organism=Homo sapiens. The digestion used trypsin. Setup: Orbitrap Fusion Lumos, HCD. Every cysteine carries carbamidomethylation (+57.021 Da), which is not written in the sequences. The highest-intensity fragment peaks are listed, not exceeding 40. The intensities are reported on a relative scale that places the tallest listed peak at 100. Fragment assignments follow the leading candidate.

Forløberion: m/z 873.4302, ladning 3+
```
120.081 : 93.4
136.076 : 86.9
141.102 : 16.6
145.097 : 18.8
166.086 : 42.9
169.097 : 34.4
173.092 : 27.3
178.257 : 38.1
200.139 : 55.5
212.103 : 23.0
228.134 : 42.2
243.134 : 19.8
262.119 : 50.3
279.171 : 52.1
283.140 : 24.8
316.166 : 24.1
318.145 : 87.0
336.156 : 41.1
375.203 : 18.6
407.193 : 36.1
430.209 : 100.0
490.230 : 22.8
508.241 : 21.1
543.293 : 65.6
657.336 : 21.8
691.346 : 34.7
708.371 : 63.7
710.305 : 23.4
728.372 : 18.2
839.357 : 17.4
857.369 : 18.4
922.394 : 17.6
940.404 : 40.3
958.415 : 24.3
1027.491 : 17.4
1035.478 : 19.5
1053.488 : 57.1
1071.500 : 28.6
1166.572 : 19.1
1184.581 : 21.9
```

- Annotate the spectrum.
  120.081 [imm(F)], 136.076 [imm(Y)], 141.102 [PA-CO internal], 145.097 [a2], 166.086 [y1], 169.097 [PA internal], 173.092 [b2], 200.139 [LN-CO internal], 212.103 [NP internal], 228.134 [LN internal], 243.134 [LE internal], 262.119 [FN internal], 279.171 [y2], 283.140 [ANP internal], 316.166 [PAF internal], 318.145 [b3-H2O], 336.156 [b3], 375.203 [y3-H2O], 407.193 [b4], 430.209 [NPAF internal], 490.230 [b5-H2O], 508.241 [b5], 543.293 [PAFNL internal], 691.346 [y6-NH3], 708.371 [y6], 710.305 [b7], 839.357 [b8-H2O], 857.369 [b8], 940.404 [b9-H2O], 958.415 [b9], 1053.488 [b10-H2O], 1071.500 [b10], 1166.572 [b11-H2O], 1184.581 [b11]

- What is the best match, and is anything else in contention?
  ATYATSDFTLLELNNAANPAFNLF
Conf.: high

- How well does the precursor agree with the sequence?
  Computed m/z 873.4306, giving -0.5 ppm error.

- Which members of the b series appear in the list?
  b2, b3, b4, b5, b7, b8, b9, b10 and b11.

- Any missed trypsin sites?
  Zero missed sites.